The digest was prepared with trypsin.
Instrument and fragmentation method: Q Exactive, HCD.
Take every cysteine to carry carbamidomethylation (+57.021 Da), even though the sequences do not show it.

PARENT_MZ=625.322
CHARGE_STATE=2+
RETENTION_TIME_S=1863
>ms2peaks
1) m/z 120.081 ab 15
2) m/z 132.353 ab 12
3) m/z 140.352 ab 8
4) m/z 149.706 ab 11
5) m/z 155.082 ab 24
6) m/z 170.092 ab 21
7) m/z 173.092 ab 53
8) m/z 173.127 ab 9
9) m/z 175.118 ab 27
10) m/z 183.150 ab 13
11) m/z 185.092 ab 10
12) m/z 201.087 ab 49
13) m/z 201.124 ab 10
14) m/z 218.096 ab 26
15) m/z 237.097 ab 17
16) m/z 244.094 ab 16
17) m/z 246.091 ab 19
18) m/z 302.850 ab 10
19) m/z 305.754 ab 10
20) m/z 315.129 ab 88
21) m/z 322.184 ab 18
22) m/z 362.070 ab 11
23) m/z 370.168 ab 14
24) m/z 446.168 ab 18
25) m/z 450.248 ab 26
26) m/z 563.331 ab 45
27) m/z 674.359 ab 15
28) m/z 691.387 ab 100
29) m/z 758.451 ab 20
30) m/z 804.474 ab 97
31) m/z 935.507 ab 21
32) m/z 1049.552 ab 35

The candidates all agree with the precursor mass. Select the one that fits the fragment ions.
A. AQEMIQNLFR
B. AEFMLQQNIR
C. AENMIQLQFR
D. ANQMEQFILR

Candidate C: AENMIQLQFR. Series b and y, matched ions: 2 for A, 3 for B, 11 for C and 1 for D.

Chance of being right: 99%
Explained peaks: 120.081 immonium F | 173.092 a2+ | 175.118 y1+ | 201.087 b2+ | 218.096 int(NM-CO) | 244.094 int(EN) | 246.091 int(NM) | 315.129 b3+ | 322.184 y2+ | 446.168 b4+ | 450.248 y3+ | 563.331 y4+ | 674.359 y5-NH3+ | 691.387 y5+ | 804.474 y6+ | 935.507 y7+ | 1049.552 y8+